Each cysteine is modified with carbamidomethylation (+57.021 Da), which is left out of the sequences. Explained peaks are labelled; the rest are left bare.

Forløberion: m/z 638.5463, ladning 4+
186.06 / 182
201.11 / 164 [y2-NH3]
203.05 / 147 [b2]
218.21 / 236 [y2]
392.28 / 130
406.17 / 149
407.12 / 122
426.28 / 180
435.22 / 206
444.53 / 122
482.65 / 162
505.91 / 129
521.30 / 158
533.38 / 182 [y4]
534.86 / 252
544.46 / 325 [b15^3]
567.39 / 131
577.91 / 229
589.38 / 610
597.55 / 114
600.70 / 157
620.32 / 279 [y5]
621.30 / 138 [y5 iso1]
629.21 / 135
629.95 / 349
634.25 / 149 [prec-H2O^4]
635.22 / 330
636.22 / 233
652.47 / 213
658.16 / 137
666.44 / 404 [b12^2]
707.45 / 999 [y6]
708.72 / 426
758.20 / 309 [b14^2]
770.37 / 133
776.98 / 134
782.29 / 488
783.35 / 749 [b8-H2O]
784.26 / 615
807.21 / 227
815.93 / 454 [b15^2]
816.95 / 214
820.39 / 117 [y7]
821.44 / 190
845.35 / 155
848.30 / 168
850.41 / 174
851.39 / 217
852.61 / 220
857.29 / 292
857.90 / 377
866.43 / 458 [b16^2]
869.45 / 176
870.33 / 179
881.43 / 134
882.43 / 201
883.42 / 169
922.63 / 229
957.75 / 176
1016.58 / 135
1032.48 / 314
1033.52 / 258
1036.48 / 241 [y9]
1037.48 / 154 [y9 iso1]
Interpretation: DSGLHHGPMFDHLADTLSSWEAK, 99%
PTMs: none; Theoretical neutral mass: 2550.1598 Da; Error: -1.4 ppm; Cleavages seen: 9 of 22; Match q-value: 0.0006; Protein's organism: Mus musculus; Order not shown by the fragments: D1-S2, G3-H12, L13-A14, W20-E21, A22-K23

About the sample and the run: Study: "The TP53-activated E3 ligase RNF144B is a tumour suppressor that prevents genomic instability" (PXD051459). Sample species: Mus musculus. Conditions of this sample: material: oncogene-expressing (E1A, HRas G12V) mouse embryonic fibroblasts; genotype: Rnf144b knockdown (shRNA); medium: DMEM with 10% FBS. The proteins had been digested by trypsin. Instrument = Orbitrap Eclipse; fragmentation = HCD. Fragment masses are of low resolution, good to about 0.5 m/z.